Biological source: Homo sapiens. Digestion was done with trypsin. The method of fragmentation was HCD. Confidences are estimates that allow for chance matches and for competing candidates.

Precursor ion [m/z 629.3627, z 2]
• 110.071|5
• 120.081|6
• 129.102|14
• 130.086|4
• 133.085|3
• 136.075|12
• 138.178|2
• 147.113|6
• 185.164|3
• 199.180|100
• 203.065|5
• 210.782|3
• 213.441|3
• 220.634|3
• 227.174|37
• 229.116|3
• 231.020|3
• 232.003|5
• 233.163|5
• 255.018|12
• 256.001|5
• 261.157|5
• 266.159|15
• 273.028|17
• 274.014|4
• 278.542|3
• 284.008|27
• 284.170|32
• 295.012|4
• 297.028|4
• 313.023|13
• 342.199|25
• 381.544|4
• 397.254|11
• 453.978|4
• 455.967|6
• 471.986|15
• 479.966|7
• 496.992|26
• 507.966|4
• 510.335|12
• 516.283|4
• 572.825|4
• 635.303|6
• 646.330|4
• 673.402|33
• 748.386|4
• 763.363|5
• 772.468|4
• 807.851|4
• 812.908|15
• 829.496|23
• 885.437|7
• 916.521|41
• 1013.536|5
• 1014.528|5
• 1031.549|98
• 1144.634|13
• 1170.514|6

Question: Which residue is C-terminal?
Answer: It is lysine (K).

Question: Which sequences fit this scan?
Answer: {"LLN[Deamidated]SGVYLIHK": "99%"}

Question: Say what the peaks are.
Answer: 199.180 a2, 1031.549 y9, 916.521 y8, 227.174 b2, 673.402 y5, 284.170 y2, 342.199 b3, 829.496 y7, 266.159 y2-H2O, 129.102 y1-H2O, 1144.634 y10, 510.335 y4, 136.075 imm(Y), 397.254 y3, 147.113 y1, 110.071 imm(H), 1014.528 y9-NH3, 1013.536 y9-H2O, 203.065 internal N[Deamidated]S, 772.468 y6, 748.386 b7, 516.283 y9++, 130.086 y1-NH3, 572.825 y10++, 229.116 internal LN[Deamidated]

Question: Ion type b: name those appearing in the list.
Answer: b2, b3 and b7.

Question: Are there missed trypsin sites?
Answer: No missed cleavages.

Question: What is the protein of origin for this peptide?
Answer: Serine/threonine-protein phosphatase 4 regulatory subunit 4 (PPP4R4, Q6NUP7), residues 426 to 436.

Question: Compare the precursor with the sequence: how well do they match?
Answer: Taking 629.3637 as the calculated m/z, the error equals -1.6 ppm.